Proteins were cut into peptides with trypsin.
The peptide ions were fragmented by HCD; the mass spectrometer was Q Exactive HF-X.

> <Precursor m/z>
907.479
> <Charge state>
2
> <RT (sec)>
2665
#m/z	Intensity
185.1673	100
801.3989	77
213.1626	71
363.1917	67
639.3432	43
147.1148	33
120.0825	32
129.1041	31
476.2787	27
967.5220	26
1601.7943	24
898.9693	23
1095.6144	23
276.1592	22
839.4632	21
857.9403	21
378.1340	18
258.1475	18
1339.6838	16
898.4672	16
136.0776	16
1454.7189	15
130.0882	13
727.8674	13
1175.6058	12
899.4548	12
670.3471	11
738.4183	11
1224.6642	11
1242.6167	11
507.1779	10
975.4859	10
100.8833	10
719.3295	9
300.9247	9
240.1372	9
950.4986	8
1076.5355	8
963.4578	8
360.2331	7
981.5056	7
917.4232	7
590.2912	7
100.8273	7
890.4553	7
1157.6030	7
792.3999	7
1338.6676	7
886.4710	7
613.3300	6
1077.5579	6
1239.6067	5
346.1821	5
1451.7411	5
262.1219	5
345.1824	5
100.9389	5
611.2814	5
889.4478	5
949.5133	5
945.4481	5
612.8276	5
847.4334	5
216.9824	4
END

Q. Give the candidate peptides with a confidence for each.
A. VIFDDEKQTVYLSEK (0.99)

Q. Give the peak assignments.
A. immonium F 120.0825, y1-H2O 129.1041, y1-NH3 130.0882, immonium Y 136.0776, y1 147.1148, a2 185.1673, b2 213.1626, y2-H2O 258.1475, y2 276.1592, y3-H2O 345.1824, b3 360.2331, y3 363.1917, internal FDD 378.1340, y4 476.2787, internal FDDE 507.1779, b5 590.2912, y10++ 612.8276, y10++ 13C 613.3300, y5 639.3432, y11++ 670.3471, b6 719.3295, y12++ 727.8674, y6 738.4183, y13-H2O++ 792.3999, y13++ 801.3989, y7 839.4632, b7 847.4334, y14++ 857.9403, precursor-H2O++ 898.4672, precursor-NH3++ 898.9693, y8-H2O 949.5133, y8-NH3 950.4986, y8 967.5220, b8 975.4859, b9 1076.5355, y9 1095.6144, b10-H2O 1157.6030, b10 1175.6058, y10 1224.6642, b11 1338.6676, y11 1339.6838, b12 1451.7411, y12 1454.7189, y13 1601.7943